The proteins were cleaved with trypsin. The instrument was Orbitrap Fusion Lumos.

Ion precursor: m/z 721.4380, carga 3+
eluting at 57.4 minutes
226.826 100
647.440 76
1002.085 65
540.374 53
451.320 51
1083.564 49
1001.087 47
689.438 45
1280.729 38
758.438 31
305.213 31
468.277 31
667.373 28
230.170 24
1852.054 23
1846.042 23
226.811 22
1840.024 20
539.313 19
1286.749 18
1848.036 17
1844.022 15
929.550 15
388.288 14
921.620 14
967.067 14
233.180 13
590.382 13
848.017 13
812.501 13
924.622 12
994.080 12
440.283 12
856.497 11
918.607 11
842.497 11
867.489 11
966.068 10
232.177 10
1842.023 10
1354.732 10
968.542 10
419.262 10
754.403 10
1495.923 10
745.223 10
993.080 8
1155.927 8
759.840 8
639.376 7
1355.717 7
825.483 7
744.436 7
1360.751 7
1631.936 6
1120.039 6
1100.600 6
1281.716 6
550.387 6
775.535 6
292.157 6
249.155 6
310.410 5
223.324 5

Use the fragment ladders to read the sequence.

The precursor's neutral mass is 2161.292 Da, given m/z 721.4380 and charge 3+.

Series: y; read from: C-terminus; start: water plus a proton (19.018):
y1 451.320: +432.302 = K(+304.21)
y2 550.387: +99.067 = V
y3 647.440: +97.053 = P
y ion 1495.923: +848.483 = a gap (residues unknown)
From the last y ion up to MH+: 666.38 = a gap (residues unknown)

Series: b; read from: N-terminus; start: a proton (1.007):
b1 468.277: +467.270 = Y with the terminal +304.21
b2 539.313: +71.036 = A
b3 667.373: +128.060 = Q
b4 754.403: +87.030 = S
b5 867.489: +113.086 = L/I
b6 968.542: +101.053 = T
b7 1083.564: +115.022 = D

The complement of y 647.440 lies 432.30 from b 1083.564: K(+304.21)

Sequence matched: [TMTpro]-YAQSLTDK[TMTpro]PVK[TMTpro] (theoretical mass 2161.293 Da). The masses do not tell L from I, so that choice is not read from the ladders.

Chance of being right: 99%
What each peak is:
647.440  y3
540.374  y4++
451.320  y1
1083.564  b7
758.438  b8++
305.213  whole tag
468.277  b1
667.373  b3
539.313  b2
848.017  y10++
812.501  y9++
440.283  a1
856.497  b10++
867.489  b5
968.542  b6
754.403  b4
1495.923  y8
639.376  a3
550.387  y2